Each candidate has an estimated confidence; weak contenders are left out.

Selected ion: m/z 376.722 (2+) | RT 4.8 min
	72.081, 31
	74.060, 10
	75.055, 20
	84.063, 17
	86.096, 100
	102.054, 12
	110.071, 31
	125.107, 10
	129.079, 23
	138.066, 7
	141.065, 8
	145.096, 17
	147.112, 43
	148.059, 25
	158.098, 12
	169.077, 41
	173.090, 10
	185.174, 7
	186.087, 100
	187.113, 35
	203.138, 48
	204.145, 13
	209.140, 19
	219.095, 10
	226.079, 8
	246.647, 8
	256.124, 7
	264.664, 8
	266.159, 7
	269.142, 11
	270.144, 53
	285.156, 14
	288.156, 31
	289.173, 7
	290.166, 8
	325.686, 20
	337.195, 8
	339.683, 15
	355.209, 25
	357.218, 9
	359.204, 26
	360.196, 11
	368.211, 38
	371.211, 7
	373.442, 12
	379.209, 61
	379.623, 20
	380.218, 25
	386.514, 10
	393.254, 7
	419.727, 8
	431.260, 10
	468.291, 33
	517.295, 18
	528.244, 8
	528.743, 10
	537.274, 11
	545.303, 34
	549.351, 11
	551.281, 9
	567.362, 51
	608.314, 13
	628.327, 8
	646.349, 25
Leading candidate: GQVLAHK
Assignment confidence: 90%
Chemical formula: C33H57N11O9
Theoretical neutral mass: 751.4341 Da
Intensity explained: 35%
Cleavages seen: 4 of 6
Source protein: Elongation factor Tu (tufB, G4STM9)
Residues: 292-298
Protein's organism: Methylotuvimicrobium alcaliphilum
Observed mass: 751.429 Da
What each peak is:
m/z 86.10: imm. L/I
m/z 186.09: b2
m/z 567.36: y5
m/z 147.11: y1
m/z 368.21: p-NH3++
m/z 468.29: y4
m/z 72.08: imm. V
m/z 110.07: imm. H
m/z 355.21: y3
m/z 285.16: b3
m/z 337.20: y3-H2O
m/z 266.16: y2-H2O

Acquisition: This sample is of Methylotuvimicrobium alcaliphilum 20Z origin. Experimental condition: material: cells; medium: Pi medium with methane. Digestion enzyme: trypsin. The instrument used was 6550 iFunnel Q-TOF LC/MS.